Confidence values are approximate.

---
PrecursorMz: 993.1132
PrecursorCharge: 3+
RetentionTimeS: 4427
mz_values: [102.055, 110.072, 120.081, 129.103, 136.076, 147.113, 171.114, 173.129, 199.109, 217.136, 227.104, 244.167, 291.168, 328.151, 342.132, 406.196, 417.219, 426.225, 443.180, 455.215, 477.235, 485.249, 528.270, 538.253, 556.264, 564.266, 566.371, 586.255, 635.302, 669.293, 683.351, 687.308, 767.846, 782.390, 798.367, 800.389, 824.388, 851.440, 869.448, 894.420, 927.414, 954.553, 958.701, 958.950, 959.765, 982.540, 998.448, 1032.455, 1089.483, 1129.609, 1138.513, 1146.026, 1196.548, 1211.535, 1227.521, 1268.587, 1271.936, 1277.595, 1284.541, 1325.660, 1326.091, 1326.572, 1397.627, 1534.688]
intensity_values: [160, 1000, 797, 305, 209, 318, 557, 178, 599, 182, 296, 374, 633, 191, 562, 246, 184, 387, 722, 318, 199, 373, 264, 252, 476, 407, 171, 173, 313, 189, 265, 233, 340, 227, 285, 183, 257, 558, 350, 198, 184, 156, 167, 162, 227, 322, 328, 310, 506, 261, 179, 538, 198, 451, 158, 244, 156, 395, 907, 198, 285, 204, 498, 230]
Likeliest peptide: TPEDLMLNWDDLHLGNDAEYASADGSK
Est. probability: 99%
Modifications: none
Theoretical neutral mass: 2976.3083 Da
Cleavages seen: 21 of 26
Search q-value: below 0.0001
Protein's organism: Saccharomyces cerevisiae
Measured neutral mass: 2976.318 Da
Order not shown by the fragments: T1-P2, W9-D11, N16-D17, G25-S26
Assigned peaks:
- 147.113: y1
- 291.168: y3
- 406.196: y4
- 477.235: y5
- 564.266: y6
- 635.302: y7
- 798.367: y8
- 927.414: y9
- 998.448: y10
- 1227.521: y12
- 1284.541: y13
- 1397.627: y14
- 1534.688: y15
- 767.846: y15²⁺
- 824.388: y16²⁺
- 1032.455: y19²⁺
- 1089.483: y20²⁺
- 1146.026: y21²⁺
- 1211.535: y22²⁺
- 199.109: b2
- 328.151: b3
- 443.180: b4
- 556.264: b5
- 687.308: b6
- 800.389: b7
- 129.103: y1-H2O
- 538.253: b5-H2O
- 669.293: b6-H2O
- 171.114: a2
- 528.270: a5
- 227.104: internal PE
- 342.132: internal PED
- 455.215: internal PEDL
- 586.255: internal PEDLM
- 102.055: imm(E)
- 110.072: imm(H)
- 136.076: imm(Y)

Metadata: The sample was taken from Saccharomyces cerevisiae. Conditions of this sample: material: mitochondria; method: Orbitrap Exploris 480, DDA positive mode. Digestion of the proteins employed trypsin.